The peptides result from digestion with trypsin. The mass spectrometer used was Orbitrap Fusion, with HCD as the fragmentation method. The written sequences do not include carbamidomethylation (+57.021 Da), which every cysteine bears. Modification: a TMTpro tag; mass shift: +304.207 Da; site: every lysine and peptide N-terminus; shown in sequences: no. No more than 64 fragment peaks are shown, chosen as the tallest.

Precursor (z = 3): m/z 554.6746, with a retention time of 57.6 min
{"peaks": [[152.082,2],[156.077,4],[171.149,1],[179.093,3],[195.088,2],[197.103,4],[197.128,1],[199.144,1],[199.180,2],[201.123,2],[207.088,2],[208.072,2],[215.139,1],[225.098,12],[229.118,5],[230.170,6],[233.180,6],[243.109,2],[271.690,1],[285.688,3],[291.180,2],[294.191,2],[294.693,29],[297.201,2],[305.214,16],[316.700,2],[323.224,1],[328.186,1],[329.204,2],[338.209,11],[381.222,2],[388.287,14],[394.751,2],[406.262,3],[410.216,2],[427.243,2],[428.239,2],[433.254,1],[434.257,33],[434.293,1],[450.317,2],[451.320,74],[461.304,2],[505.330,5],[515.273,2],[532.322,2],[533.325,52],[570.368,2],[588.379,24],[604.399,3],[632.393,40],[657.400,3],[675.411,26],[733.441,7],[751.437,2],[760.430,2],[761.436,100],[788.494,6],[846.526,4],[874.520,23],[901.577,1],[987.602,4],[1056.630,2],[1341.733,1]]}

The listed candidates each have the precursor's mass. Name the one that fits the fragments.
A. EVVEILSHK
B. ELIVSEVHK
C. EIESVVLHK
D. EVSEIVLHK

Select A (EVVEILSHK). Totals of matched b and y ions: 14 for A, 5 for B, 4 for C and 5 for D.

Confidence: 99%
Interpreted peaks:
m/z 171.15: internal VV-CO
m/z 197.10: internal SH-CO
m/z 199.14: internal VV
m/z 201.12: internal LS
m/z 207.09: internal SH-H2O
m/z 225.10: internal SH
m/z 229.12: internal VE
m/z 294.69: y2++
m/z 305.21: intact tag
m/z 328.19: internal VVE
m/z 329.20: y3-H2O++
m/z 338.21: y3++
m/z 394.75: y4++
m/z 406.26: a1
m/z 434.26: b1
m/z 434.29: y1-NH3
m/z 451.32: y1
m/z 505.33: a2
m/z 533.33: b2
m/z 570.37: y2-H2O
m/z 588.38: y2
m/z 604.40: a3
m/z 632.39: b3
m/z 657.40: y3-H2O
m/z 675.41: y3
m/z 733.44: a4
m/z 761.44: b4
m/z 788.49: y4
m/z 846.53: a5
m/z 874.52: b5
m/z 901.58: y5
m/z 987.60: b6
m/z 1056.63: b7-H2O